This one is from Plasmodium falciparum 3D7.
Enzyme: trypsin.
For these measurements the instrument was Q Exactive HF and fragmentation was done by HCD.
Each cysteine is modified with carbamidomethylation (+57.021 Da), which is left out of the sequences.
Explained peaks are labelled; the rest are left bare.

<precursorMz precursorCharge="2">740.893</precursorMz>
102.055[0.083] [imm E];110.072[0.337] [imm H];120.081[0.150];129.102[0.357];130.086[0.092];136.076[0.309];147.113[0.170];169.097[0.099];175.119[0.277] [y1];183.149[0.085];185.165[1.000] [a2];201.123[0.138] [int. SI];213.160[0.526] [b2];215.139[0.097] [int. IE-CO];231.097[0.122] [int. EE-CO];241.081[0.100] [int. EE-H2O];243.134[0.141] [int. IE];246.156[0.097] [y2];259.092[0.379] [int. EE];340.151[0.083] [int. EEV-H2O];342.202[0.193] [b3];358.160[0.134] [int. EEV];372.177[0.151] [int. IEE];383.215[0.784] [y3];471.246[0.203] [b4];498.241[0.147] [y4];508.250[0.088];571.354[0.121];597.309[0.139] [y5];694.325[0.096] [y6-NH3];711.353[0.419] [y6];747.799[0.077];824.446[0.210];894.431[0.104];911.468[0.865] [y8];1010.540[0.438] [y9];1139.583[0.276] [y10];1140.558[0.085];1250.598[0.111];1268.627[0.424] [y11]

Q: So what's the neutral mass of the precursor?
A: 1479.771 Da, i.e. (m/z − 1.00728) × 2.

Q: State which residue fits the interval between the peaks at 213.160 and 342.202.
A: That is a gap of 129.042, so it matches glutamate (E) (residue mass 129.043).

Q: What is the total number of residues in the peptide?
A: Length: 13 residues.

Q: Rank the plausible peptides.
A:
* VIEEVSINVDHAR 99%

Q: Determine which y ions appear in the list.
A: y1, y2, y3, y4, y5, y6, y8, y9, y10 and y11.

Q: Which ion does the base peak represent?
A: That peak, m/z 185.165, is a2: the first 2 residues (VI), charge 1+, minus CO.

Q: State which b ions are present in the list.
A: b2, b3 and b4.

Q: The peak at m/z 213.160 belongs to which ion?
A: m/z 213.160 is b2: the first 2 residues (VI), charge 1+.